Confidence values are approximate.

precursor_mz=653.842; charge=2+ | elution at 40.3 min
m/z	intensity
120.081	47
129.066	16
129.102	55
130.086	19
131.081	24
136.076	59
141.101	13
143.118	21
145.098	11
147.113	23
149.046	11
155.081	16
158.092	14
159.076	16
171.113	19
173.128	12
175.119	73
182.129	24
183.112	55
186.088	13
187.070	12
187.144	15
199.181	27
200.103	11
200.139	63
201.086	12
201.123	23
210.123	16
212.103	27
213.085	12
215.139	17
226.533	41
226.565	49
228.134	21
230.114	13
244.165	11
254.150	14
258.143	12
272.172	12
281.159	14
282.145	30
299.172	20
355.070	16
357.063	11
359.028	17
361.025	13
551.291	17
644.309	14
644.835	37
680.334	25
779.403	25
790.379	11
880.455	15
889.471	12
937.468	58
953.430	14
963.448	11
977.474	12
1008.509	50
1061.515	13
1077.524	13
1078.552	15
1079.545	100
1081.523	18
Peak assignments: {"y1": 175.119, "y4": 551.291, "y5": 680.334, "y6": 779.403, "y7": 880.455, "y8": 937.468, "y9": 1008.509, "y10": 1079.545, "b2": 228.134, "b3": 299.172, "y1-NH3": 158.092, "b2-H2O": 210.123, "b3-H2O": 281.159, "b3-NH3": 282.145, "a2": 200.139, "precursor-H2O^2": 644.835, "int. AG": 129.066, "int. GT-CO": 131.081, "int. VA-CO": 143.118, "int. GT": 159.076, "int. VA": 171.113, "int. TV-CO": 173.128, "int. TV-H2O": 183.112, "int. AAG": 200.103, "int. TV": 201.123, "int. AGT-H2O": 212.103, "int. AGT": 230.114, "int. GTV": 258.143, "imm(F)": 120.081}
Possible sequences:
#1 QVAAGTVEQFTR | high
PTMs: none
Formula: C56H91N17O19
Explained intensity: 57%
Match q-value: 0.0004
Measured neutral mass: 1305.669 Da
Residues the ladder does not order: Q1-V2, Q9-T11

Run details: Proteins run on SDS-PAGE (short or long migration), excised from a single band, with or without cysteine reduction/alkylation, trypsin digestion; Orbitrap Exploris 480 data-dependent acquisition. The sample: material: tomb wall material. The protease used was trypsin. The data come from Orbitrap Exploris 480.